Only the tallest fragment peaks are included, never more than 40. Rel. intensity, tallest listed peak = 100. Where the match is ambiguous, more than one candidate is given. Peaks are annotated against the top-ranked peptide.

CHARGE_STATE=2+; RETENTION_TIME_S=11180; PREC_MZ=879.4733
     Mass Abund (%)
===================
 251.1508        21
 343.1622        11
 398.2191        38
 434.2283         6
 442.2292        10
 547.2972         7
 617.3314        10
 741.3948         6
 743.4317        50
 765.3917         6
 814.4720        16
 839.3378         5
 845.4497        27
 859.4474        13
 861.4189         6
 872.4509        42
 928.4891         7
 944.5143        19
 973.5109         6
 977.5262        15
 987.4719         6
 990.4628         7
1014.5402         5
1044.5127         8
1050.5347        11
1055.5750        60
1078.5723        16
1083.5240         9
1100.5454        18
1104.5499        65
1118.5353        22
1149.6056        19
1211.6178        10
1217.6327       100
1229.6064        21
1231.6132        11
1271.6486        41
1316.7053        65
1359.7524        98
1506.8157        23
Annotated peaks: 845.4497: y(7); 944.5143: y(8); 1104.5499: y(9); 1217.6327: y(10); 1316.7053: y(11); 343.1622: b(3); 442.2292: b(4)
First choice: DLNVVLC[Carbamidomethyl]VGEQLKDR (prob. 90%)
Calculated mass: 1756.9142 Da
Explained intensity: 32%
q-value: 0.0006
From protein: Triosephosphate isomerase (BN1205_066900, B9PMJ9)
Organism: Toxoplasma gondii
Precursor neutral mass: 1756.932 Da
Residues the ladder does not order: D1-N3, G9-R15

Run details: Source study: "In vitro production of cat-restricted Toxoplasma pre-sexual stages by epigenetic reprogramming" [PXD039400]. Organisms in this study: Homo sapiens and Toxoplasma gondii RH. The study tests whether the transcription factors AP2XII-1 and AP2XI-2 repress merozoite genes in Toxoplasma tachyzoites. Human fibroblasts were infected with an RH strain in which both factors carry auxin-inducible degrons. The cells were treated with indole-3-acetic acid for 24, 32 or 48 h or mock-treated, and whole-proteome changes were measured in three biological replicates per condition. Conditions of this sample: strain: RH AP2XII-1 mAID / AP2XI-2 mAID; material: infected human foreskin fibroblast cells; genotype: AP2XII-1 and AP2XI-2 conditional double knockdown (auxin-inducible degron); treatment: indole-3-acetic acid (AP2 depletion); time: 48 h; medium: DMEM with 10% fetal bovine serum. Digestion was done with trypsin. Instrument = Q Exactive HF.